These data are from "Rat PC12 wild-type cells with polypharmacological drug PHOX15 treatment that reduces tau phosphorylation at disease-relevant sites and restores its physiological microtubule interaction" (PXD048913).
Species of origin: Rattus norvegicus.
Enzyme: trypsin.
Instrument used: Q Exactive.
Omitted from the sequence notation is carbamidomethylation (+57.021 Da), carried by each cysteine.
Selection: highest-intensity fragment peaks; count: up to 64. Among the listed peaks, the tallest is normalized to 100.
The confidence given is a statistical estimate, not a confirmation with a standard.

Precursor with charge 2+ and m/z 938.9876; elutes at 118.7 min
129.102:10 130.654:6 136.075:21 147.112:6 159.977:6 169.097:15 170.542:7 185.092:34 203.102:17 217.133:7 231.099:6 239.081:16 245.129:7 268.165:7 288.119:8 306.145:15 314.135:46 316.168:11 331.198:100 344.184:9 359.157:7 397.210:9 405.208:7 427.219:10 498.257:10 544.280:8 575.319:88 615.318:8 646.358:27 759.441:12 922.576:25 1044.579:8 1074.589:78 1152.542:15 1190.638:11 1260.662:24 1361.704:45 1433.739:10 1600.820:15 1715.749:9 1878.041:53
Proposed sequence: TTELATADPFALAPFPSK
Certainty: high, 99%
Mods: none
Elemental formula: C87H133N19O27
Calculated mass: 1875.9618 Da
Precursor error: -0.6 ppm
Residues whose order the peaks leave open: E3-A5, A7-D8, P9-A11, P14-F15, P16-S17
Peaks accounted for:
* 147.11 = y1
* 331.20 = y3
* 575.32 = y5
* 646.36 = y6
* 759.44 = y7
* 1074.59 = y10
* 1260.66 = y12
* 1361.70 = y13
* 203.10 = b2
* 129.10 = y1-18
* 185.09 = b2-18
* 314.14 = b3-18
* 427.22 = b4-18
* 498.26 = b5-18
* 169.10 = int(AP)
* 217.13 = int(PF-28)
* 231.10 = int(TE)
* 245.13 = int(PF)
* 288.12 = int(TAD)
* 316.17 = int(PFA)
* 344.18 = int(TEL)
* 359.16 = int(ATAD)